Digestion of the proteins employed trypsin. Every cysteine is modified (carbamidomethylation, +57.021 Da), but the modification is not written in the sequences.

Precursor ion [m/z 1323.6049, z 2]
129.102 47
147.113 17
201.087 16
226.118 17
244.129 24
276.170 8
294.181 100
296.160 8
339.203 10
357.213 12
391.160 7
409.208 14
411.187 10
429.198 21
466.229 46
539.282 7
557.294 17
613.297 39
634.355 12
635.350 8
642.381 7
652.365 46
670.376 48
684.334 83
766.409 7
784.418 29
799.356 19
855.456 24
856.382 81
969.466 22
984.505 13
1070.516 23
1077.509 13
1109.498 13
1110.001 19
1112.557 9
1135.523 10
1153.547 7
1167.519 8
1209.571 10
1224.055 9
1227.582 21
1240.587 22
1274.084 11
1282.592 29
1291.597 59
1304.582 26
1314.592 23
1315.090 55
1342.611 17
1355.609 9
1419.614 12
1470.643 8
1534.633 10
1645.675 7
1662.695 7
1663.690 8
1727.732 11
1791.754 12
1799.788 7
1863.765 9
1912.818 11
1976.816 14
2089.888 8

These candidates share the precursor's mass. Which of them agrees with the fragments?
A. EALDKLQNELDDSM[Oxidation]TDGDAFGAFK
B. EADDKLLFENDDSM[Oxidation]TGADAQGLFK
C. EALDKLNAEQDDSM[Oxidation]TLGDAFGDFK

C
Tally of matched b and y ions: 9 for A, 3 for B and 27 for C.

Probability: 90%
Assignments: y1-H2O = 129.102, y1 = 147.113, b2 = 201.087, internal DK = 244.129, y2-H2O = 276.170, y2 = 294.181, b3-H2O = 296.160, internal LDK = 357.213, internal GDAF = 391.160, y3 = 409.208, b4-H2O = 411.187, b4 = 429.198, y4 = 466.229, b5-H2O = 539.282, b5 = 557.294, y5 = 613.297, a6 = 642.381, b6-H2O = 652.365, b6 = 670.376, y6 = 684.334, b7-H2O = 766.409, b7 = 784.418, y7 = 799.356, b8 = 855.456, y8 = 856.382, y9 = 969.466, b9 = 984.505, y10 = 1070.516, y20-CH4SO(2+) = 1077.509, y20(2+) = 1109.498, y20(2+) 13C = 1110.001, b10 = 1112.557, y11-CH4SO = 1153.547, b11-H2O = 1209.571, b11 = 1227.582, y12-CH4SO = 1240.587, parent-CH4SO(2+) = 1291.597, y12 = 1304.582, parent-H2O(2+) = 1314.592, parent-NH3(2+) = 1315.090, b12 = 1342.611, y13-CH4SO = 1355.609, y13 = 1419.614, y14-CH4SO = 1470.643, y14 = 1534.633, y15-NH3 = 1645.675, y15 = 1662.695, y15 13C = 1663.690, y16-CH4SO = 1727.732, y18-CH4SO = 1912.818, y18 = 1976.816, y19 = 2089.888